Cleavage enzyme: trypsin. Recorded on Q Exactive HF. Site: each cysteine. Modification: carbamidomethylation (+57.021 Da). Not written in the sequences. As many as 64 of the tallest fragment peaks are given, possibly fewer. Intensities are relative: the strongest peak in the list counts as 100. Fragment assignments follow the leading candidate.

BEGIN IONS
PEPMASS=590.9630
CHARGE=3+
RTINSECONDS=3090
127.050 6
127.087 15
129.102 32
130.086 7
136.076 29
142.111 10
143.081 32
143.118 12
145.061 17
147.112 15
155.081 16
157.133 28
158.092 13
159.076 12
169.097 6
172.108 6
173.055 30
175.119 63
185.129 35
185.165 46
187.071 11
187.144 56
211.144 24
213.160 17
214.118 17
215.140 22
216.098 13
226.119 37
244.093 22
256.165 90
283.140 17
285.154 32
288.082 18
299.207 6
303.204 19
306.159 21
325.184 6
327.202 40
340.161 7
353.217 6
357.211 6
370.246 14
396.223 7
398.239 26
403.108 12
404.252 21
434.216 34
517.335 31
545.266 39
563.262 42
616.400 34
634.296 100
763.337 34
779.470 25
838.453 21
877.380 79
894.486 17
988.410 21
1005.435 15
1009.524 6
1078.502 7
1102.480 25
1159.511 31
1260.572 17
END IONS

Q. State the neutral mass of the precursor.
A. 1769.867 Da = 3 × (m/z − 1.00728).

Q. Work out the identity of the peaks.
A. 175.119 = y1 +R; 306.159 = y2 +M; 434.216 = y3 +Q; 563.262 = y4 +E; 634.296 = y5 +A; 763.337 = y6 +E; 877.380 = y7 +N; 1005.435 = y8 +Q; 1102.480 = y9 +P; 1159.511 = y10 +G; 1260.572 = y11 +T; 143.081 = b2 +AA; 256.165 = b3 +I; 327.202 = b4 +A; 398.239 = b5 +A; 158.092 = y1-17; 988.410 = y8-17; 299.207 = a4; 370.246 = a5; 127.087 = int GP-28; 155.081 = int GP; 157.133 = int AI-28; 159.076 = int TG; 185.129 = int AI; 187.144 = int LT-28; 215.140 = int LT; 216.098 = int NE-28; 226.119 = int PQ; 244.093 = int NE; 283.140 = int GPQ; 340.161 = int PQN; 357.211 = int AALT

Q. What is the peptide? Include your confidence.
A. AAIAALTGPQNEAEQMR
Est. probability: 0.99